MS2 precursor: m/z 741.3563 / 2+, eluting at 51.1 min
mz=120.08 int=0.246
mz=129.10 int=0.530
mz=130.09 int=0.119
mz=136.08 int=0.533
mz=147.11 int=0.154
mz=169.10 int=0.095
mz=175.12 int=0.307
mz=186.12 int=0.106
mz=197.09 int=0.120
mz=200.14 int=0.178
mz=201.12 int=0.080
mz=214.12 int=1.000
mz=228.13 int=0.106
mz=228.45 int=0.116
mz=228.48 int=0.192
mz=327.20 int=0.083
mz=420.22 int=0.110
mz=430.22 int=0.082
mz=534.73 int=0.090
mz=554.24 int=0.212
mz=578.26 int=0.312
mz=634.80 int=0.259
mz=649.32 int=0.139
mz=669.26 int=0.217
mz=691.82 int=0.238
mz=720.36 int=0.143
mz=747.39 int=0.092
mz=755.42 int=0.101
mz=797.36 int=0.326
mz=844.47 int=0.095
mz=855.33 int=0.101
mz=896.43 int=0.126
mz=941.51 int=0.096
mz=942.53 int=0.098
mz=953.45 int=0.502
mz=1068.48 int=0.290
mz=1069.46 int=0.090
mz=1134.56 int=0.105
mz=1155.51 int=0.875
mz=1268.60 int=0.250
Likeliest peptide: VNISDGVKDEFCR - almost certain, 99%
PTMs: none
Monoisotopic mass: 1480.6980 Da
Bond coverage: 10 of 12
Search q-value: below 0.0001
Source protein: S1 RNA-binding domain-containing protein 1 (SRBD1, Q8N5C6)
Protein's organism: Homo sapiens
Precursor neutral mass: 1480.698 Da
Residues the ladder does not order: E10-C12
Labelled peaks: 120.08 -> Imm-F, 175.12 -> y1, 186.12 -> a2, 197.09 -> b2-NH3, 200.14 -> internal NI-CO, 201.12 -> internal IS, 214.12 -> b2, 228.13 -> internal NI, 327.20 -> b3, 554.24 -> y4, 578.26 -> y10(2+), 634.80 -> y11(2+), 669.26 -> y5, 691.82 -> y12(2+), 797.36 -> y6, 896.43 -> y7, 953.45 -> y8, 1068.48 -> y9, 1155.51 -> y10, 1268.60 -> y11

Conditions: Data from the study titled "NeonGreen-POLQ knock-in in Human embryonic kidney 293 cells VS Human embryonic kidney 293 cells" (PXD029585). Species of origin: Homo sapiens. Experimental condition: strain: HEK-293T; material: nuclear extract; extract: mNeonGreen-Trap immunoprecipitation. Proteins were cut into peptides with trypsin. Peptides were fragmented with HCD and the spectra were recorded on Orbitrap Exploris 480.